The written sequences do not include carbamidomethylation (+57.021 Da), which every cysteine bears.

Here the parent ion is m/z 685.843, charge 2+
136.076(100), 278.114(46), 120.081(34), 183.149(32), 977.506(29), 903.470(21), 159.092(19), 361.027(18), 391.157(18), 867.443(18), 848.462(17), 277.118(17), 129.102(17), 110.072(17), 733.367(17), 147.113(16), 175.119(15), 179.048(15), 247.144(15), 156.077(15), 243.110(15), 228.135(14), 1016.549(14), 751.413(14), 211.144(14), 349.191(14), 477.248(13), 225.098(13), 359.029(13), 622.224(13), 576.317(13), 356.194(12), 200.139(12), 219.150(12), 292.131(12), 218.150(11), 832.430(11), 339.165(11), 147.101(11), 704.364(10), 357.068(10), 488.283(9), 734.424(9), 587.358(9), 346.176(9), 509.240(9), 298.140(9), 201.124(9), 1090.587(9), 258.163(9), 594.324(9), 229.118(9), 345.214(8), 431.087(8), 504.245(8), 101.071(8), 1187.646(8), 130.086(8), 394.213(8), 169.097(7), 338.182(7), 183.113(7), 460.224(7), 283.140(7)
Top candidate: [+42.0106]-AYNLYQVQMAK (confidence 99%)
PTMs: acetylation on the N-terminus | Elemental formula: C62H95N15O18S | Backbone bonds with an ion: 8 of 10 | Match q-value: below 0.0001 | From protein: Uncharacterized protein (CHLRE_15g637050v5, A8JEB9) | Organism: Chlamydomonas reinhardtii | Observed mass: 1369.671 Da
Fragment assignments: 101.07 Imm-Q, 129.10 y1-H2O, 130.09 y1-NH3, 136.08 Imm-Y, 147.11 y1, 200.14 y2-H2O, 201.12 y2-NH3, 218.15 y2, 277.12 b2, 349.19 y3, 356.19 internal QVQ, 391.16 b3, 460.22 y4-NH3, 477.25 y4, 504.25 b4, 576.32 y5, 867.44 y7

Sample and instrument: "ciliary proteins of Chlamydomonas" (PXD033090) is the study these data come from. Source species: Chlamydomonas reinhardtii. Sample conditions: strain: 21gr (CC-1690, mt+); genotype: wild type; material: cilia. The proteins underwent trypsin digestion. Tandem mass spectra were obtained on Q Exactive HF by means of HCD fragmentation.